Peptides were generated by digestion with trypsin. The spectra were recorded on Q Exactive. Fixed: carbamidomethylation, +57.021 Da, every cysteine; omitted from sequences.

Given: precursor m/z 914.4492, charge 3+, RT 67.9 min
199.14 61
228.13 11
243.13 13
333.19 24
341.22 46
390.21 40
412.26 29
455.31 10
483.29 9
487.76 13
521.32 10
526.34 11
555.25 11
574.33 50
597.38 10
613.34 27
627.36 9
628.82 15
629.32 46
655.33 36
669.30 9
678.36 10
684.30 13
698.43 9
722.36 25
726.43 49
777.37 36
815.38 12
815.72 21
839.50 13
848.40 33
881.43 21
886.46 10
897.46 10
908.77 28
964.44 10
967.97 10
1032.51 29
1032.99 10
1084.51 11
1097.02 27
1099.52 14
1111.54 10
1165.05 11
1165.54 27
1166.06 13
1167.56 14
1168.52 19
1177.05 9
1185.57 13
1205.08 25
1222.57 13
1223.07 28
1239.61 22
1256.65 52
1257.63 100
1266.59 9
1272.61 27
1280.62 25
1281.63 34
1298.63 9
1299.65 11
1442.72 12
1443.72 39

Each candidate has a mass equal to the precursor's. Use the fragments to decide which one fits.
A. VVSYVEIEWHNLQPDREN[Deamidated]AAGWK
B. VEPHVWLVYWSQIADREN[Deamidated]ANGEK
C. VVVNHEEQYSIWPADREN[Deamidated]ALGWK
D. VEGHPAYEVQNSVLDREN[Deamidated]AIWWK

Answer: C
Matched b and y ions per candidate: 6 for A, 2 for B, 20 for C and 3 for D.

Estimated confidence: near certain, 98%
Ion assignments: 333.19 -> y2, 390.21 -> y3, 574.33 -> y5, 487.76 -> y8(2+), 1257.63 -> y11, 629.32 -> y11(2+), 1443.72 -> y12, 722.36 -> y12(2+), 967.97 -> y16(2+), 1032.51 -> y17(2+), 1097.02 -> y18(2+), 1165.54 -> y19(2+), 1222.57 -> y20(2+), 848.40 -> y21(3+), 881.43 -> y22(3+), 199.14 -> b2, 412.26 -> b4, 678.36 -> b6, 1185.57 -> b10, 1298.63 -> b11, 1084.51 -> b18(2+), 1205.08 -> b21(2+), 1239.61 -> y11-H2O, 1167.56 -> b10-H2O, 1168.52 -> b10-NH3, 1280.62 -> b11-H2O, 1281.63 -> b11-NH3, 908.77 -> p-NH3(3+), 684.30 -> int(PADREN[Deamidated]), 1223.07 -> y20(2+)+i, 1299.65 -> b11+i